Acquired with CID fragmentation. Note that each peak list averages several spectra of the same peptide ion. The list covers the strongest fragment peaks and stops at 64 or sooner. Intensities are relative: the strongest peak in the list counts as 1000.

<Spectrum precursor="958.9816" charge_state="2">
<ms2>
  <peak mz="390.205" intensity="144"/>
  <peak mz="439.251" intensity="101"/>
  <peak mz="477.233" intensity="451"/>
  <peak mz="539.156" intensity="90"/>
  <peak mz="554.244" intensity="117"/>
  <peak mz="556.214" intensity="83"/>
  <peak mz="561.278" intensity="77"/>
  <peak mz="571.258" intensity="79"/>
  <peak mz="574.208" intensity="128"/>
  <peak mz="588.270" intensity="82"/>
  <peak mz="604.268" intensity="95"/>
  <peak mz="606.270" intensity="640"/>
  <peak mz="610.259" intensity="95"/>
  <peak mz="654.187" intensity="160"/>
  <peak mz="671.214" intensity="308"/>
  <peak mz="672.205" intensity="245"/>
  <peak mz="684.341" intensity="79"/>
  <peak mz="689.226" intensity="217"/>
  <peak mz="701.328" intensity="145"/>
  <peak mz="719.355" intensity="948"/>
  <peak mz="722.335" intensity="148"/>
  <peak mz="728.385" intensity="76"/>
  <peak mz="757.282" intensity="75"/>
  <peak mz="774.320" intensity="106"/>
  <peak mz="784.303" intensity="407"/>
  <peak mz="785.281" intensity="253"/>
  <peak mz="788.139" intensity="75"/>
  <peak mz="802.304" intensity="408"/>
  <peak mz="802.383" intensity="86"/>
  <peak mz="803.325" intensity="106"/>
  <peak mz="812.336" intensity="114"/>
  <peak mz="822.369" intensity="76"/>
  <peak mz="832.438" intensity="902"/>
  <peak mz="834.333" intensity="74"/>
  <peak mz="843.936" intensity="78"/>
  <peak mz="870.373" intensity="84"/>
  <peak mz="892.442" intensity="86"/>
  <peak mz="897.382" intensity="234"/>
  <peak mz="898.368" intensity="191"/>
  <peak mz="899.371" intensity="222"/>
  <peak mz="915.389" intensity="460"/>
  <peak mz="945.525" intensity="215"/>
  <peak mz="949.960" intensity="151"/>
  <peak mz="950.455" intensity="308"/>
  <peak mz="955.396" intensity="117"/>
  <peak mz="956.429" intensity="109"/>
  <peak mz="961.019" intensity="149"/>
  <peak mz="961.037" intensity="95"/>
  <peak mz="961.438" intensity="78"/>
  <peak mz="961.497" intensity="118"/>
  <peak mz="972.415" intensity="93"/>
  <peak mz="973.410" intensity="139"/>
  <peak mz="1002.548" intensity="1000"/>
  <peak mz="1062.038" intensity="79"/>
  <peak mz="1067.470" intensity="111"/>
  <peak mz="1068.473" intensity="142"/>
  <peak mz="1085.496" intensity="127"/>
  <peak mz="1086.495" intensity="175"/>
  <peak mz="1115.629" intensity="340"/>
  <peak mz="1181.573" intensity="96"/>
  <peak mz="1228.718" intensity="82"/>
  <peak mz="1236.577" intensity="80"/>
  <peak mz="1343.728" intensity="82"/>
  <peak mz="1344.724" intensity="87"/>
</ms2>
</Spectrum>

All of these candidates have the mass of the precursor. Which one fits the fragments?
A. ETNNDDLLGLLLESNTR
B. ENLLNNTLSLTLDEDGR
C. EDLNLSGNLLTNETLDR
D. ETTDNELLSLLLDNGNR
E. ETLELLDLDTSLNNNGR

Option A. The number of matched b and y ions is 17 for A, 0 for B, 1 for C, 2 for D and 2 for E.

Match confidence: confident
Peaks accounted for:
mz,ion
390.205,y3
477.233,y4
606.270,y5
719.355,y6
832.438,y7
945.525,y8
1002.548,y9
1115.629,y10
1228.718,y11
1343.728,y12
843.936,y15²⁺
574.208,b5
689.226,b6
802.304,b7
915.389,b8
972.415,b9
1085.496,b10
588.270,y5-H2O
671.214,b6-H2O
672.205,b6-NH3
784.303,b7-H2O
785.281,b7-NH3
897.382,b8-H2O
898.368,b8-NH3
955.396,b9-NH3
1067.470,b10-H2O
1068.473,b10-NH3
1181.573,b11-NH3
774.320,a7
949.960,prec-H2O²⁺
950.455,prec-NH3²⁺
1344.724,y12 iso1